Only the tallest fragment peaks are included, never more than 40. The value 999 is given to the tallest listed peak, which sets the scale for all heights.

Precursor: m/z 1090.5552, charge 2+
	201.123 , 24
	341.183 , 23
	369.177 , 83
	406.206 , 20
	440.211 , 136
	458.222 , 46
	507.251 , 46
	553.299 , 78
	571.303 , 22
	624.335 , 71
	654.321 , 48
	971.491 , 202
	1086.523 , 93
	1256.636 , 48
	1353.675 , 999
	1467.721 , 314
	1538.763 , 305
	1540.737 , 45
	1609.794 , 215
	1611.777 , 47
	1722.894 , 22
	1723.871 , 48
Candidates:
#1 ETGVALAANPGIDGLFFTGSSR: secure
Modifications: none; Molecular formula: C96H150N26O32; Precursor mass error: +2.2 ppm; Bonds covered: 11 of 21
Ion assignments: {"369.177": "b4-H2O", "406.206": "y4", "440.211": "b5-H2O", "458.222": "b5", "507.251": "y5", "553.299": "b6-H2O", "571.303": "b6", "624.335": "b7-H2O", "654.321": "y6", "971.491": "y9", "1086.523": "y10", "1256.636": "y12", "1353.675": "y13", "1467.721": "y14", "1538.763": "y15", "1609.794": "y16", "1722.894": "y17"}

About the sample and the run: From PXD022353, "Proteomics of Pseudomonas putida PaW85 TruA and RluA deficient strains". Organism: Pseudomonas putida KT2440. Experimental condition: strain: PaW85 (KT2440 isogenic); material: whole cells; genotype: wild type; medium: M9 glucose + casamino acids; time: mid-log phase. The protease here was trypsin. Spectra were acquired on LTQ Orbitrap XL.